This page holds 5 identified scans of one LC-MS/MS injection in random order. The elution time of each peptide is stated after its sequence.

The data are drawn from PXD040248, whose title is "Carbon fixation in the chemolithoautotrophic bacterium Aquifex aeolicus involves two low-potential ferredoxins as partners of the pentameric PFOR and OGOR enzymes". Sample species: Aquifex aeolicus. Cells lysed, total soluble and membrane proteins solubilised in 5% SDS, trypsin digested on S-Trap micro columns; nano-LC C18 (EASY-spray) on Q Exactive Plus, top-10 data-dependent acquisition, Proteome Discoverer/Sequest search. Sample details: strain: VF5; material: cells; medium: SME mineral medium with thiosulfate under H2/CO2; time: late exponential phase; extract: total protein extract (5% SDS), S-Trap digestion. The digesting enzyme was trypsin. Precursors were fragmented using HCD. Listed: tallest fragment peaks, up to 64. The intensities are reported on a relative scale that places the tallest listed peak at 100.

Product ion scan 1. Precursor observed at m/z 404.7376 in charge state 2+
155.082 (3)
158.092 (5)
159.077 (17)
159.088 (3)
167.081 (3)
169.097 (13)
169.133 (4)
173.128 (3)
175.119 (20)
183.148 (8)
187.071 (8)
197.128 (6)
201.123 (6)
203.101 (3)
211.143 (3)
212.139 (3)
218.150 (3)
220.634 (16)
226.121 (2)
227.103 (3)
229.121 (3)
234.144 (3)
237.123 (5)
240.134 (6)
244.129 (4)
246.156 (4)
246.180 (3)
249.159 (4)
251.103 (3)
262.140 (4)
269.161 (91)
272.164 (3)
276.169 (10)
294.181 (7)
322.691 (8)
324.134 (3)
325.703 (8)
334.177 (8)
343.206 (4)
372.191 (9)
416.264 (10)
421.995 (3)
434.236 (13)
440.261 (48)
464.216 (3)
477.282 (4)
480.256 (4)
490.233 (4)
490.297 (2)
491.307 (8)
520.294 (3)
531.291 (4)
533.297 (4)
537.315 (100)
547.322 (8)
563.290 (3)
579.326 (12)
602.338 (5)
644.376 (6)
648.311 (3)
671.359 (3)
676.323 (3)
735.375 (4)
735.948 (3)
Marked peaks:
| m/z | ion |
|---|---|
| 175.119 | y1 +R |
| 343.206 | y3 +AP |
| 440.261 | y4 +P |
| 220.634 | y4 2+ |
| 537.315 | y5 +P |
| 269.161 | y5 2+ |
| 325.703 | y6 2+ +I |
| 159.077 | b2 +TG |
| 272.164 | b3 +I |
| 158.092 | y1-NH3 |
| 169.097 | int(PA) |
| 183.148 | int(IP-CO) |
| 211.143 | int(IP) |
Matches:
#1 TGIPPAPR (0.95)
Retention time: 42.2 min

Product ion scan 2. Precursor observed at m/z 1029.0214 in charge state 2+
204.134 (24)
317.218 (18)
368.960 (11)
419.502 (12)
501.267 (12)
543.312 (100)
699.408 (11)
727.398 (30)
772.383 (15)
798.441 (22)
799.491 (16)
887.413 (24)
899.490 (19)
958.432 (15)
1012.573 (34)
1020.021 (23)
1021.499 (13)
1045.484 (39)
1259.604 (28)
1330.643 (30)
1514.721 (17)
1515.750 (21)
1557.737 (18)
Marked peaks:
| m/z | ion |
|---|---|
| 204.134 | y2 +GK |
| 317.218 | y3 +I |
| 543.312 | y5 +PE |
| 772.383 | y7 +ND |
| 887.413 | y8 +N(+0.98) |
| 958.432 | y9 +A |
| 1045.484 | y10 +S |
| 1259.604 | y12 +TI |
| 1330.643 | y13 +A |
| 727.398 | b6 |
| 798.441 | b7 +A |
| 899.490 | b8 +T |
| 1012.573 | b9 +I |
| 1514.721 | b14 |
| 1020.021 | p-H2O 2+ |
Matches:
#1 KEIEQVATISAN(+0.98)NDPEIGK (0.95)
Retention time: 85.0 min

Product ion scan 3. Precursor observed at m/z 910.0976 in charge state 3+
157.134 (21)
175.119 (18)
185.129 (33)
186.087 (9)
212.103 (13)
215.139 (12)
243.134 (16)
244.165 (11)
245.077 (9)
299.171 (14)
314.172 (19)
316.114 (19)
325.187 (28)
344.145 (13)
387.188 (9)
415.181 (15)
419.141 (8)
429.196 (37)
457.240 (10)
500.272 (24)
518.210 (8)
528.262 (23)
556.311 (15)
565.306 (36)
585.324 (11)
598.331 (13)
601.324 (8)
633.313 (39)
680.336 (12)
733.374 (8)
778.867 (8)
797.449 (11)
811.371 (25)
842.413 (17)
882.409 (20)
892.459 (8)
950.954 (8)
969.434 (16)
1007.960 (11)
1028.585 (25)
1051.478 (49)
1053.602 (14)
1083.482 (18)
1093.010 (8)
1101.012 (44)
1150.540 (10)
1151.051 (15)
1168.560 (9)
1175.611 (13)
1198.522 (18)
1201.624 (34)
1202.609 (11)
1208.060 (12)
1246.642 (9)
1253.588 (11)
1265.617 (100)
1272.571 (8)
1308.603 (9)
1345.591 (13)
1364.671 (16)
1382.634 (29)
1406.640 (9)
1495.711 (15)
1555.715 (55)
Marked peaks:
| m/z | ion |
|---|---|
| 175.119 | y1 +R |
| 565.306 | y5 |
| 680.336 | y6 +D |
| 811.371 | y7 +M |
| 882.409 | y8 +A |
| 969.434 | y9 +S |
| 1083.482 | y10 +N |
| 1198.522 | y11 +D |
| 1345.591 | y12 +F |
| 1555.715 | y14 +PL |
| 842.413 | y15 2+ +K |
| 1007.960 | y18 2+ +DTD |
| 1051.478 | y19 2+ +S |
| 1101.012 | y20 2+ +V |
| 1150.540 | y21 2+ +V |
| 1208.060 | y22 2+ +D |
| 1272.571 | y23 2+ +E |
| 185.129 | b2 +LA |
| 314.172 | b3 +E |
| 429.196 | b4 +D |
| 528.262 | b5 +V |
| 1253.588 | b12-NH3 |
| 950.954 | b18-NH3 2+ |
| 157.134 | a2 |
| 500.272 | a5 |
| 245.077 | int(ED) |
| 316.114 | int(AED) |
| 344.145 | int(EDV) |
| 415.181 | int(AEDV) |
| 419.141 | int(SDTD) |
| 1151.051 | y21 2+ isotope |
Matches:
#1 LAEDVVSDTDKPLFDNSAMDGYAVR (0.99)
Retention time: 128.8 min

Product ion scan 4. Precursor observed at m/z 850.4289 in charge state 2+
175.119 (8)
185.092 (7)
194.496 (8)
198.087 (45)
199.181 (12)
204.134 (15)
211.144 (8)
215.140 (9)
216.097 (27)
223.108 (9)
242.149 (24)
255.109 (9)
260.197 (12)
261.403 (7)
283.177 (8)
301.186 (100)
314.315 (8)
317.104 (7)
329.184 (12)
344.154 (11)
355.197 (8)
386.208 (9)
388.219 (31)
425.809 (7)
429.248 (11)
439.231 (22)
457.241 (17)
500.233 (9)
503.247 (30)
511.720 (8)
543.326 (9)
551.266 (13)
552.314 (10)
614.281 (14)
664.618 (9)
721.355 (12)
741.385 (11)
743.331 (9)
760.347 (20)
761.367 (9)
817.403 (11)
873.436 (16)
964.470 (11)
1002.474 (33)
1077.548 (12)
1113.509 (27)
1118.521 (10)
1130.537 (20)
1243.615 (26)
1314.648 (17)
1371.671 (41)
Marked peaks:
| m/z | ion |
|---|---|
| 204.134 | y2 +GK |
| 301.186 | y3 +P |
| 388.219 | y4 +S |
| 503.247 | y5 +N(+0.98) |
| 760.347 | y7 +EQ |
| 873.436 | y8 +L |
| 1002.474 | y9 +E |
| 1130.537 | y10 +Q |
| 1243.615 | y11 +L |
| 1314.648 | y12 +A |
| 1371.671 | y13 +G |
| 216.097 | b3 +GSA |
| 329.184 | b4 +L |
| 386.208 | b5 +G |
| 457.241 | b6 +A |
| 283.177 | y3-H2O |
| 614.281 | y6-NH3 |
| 743.331 | y7-NH3 |
| 1113.509 | y10-NH3 |
| 198.087 | b3-H2O |
| 439.231 | b6-H2O |
| 552.314 | b7-H2O |
| 429.248 | a6 |
| 185.092 | int(SP) |
| 242.149 | int(LQ) |
| 500.233 | int(QELE) |
Matches:
#1 GSALGALQELEQN(+0.98)SPGK (0.99)
Retention time: 118.3 min

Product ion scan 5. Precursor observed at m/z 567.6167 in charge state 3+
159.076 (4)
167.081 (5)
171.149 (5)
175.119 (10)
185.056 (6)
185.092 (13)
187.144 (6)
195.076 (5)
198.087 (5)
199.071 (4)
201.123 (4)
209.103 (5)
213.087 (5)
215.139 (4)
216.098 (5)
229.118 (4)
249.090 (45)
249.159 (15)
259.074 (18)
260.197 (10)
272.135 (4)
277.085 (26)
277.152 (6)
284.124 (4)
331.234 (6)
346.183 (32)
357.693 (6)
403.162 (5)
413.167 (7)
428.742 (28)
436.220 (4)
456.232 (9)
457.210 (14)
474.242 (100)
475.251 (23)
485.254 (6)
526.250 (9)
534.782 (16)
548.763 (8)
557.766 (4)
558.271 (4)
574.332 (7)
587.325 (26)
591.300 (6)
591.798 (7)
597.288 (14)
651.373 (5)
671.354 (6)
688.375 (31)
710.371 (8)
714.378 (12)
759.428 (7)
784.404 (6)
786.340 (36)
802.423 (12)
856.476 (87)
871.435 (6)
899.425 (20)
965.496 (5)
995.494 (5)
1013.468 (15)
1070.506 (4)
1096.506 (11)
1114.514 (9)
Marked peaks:
| m/z | ion |
|---|---|
| 175.119 | y1 +R |
| 346.183 | y3 +GN |
| 474.242 | y4 +Q |
| 587.325 | y5 +I |
| 688.375 | y6 +T |
| 802.423 | y7 +N |
| 277.152 | b2 +YL |
| 485.254 | b4 +AH |
| 786.340 | b7 +N(+0.98)GE |
| 899.425 | b8 +I |
| 1013.468 | b9 +N |
| 1114.514 | b10 +T |
| 557.766 | b10 2+ |
| 272.135 | y2-NH3 |
| 456.232 | y4-H2O |
| 457.210 | y4-NH3 |
| 671.354 | y6-NH3 |
| 784.404 | y7-H2O |
| 1096.506 | b10-H2O |
| 249.159 | a2 |
| 871.435 | a8 |
| 187.144 | int(TI-CO) |
| 198.087 | int(NT-H2O) |
| 209.103 | int(AH) |
| 215.139 | int(TI) |
| 216.098 | int(NT) |
| 558.271 | b10 2+ isotope |
Matches:
#1 YLAHN(+0.98)GEINTIQGNR (0.95)
Retention time: 68.0 min